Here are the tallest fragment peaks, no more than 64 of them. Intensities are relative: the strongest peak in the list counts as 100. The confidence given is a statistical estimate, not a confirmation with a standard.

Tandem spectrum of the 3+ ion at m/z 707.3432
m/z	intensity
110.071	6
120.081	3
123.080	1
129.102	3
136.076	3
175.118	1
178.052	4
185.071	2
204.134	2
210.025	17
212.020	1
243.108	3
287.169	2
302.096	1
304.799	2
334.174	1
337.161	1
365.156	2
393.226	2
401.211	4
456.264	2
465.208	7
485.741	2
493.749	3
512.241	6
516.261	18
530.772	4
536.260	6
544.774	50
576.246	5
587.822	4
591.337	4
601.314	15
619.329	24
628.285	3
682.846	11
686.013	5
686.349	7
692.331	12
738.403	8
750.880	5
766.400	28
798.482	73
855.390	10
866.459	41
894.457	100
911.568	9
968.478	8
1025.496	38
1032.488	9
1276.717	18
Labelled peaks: y2 (204.13), y5 (465.21), y9 (1032.49), b3 (456.26), b4 (619.33), b5 (766.40), b6 (894.46), b7++ (516.26), b8++ (544.77), b9++ (601.31), b10++ (682.85), y1-H2O (129.10), y3-CH4SO (287.17), y5-CH4SO (401.21), y6-NH3 (576.25), y7-CH4SO (692.33), y8-CH4SO (855.39), y9-CH4SO (968.48), y10-CH4SO (1025.50), b8-NH3++ (536.26), a4 (591.34), a5 (738.40), a6 (866.46), int QGG (243.11), int GLY (334.17), imm H (110.07), imm F (120.08), imm Y (136.08)
Best candidate: RLWYFQHGLYYQGGM(ox)GK (confident, 99%)
Modified residues: oxidation on M15 | Matched intensity: 71% | Cleavages seen: 10 of 16 | From protein: Betaine lipid synthase (BTA1, Q6DN05) | Location: 400-416 | Protein's organism: Chlamydomonas reinhardtii | Neutral mass: 2119.008 Da

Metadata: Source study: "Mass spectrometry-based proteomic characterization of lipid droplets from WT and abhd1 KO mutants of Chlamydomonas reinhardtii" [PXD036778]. The specimen is from Chlamydomonas reinhardtii. Sample conditions: material: isolated lipid droplets; treatment: nitrogen starvation; genotype: abhd1-1 knockout. Proteolysis: trypsin. The instrument used was Q Exactive HF.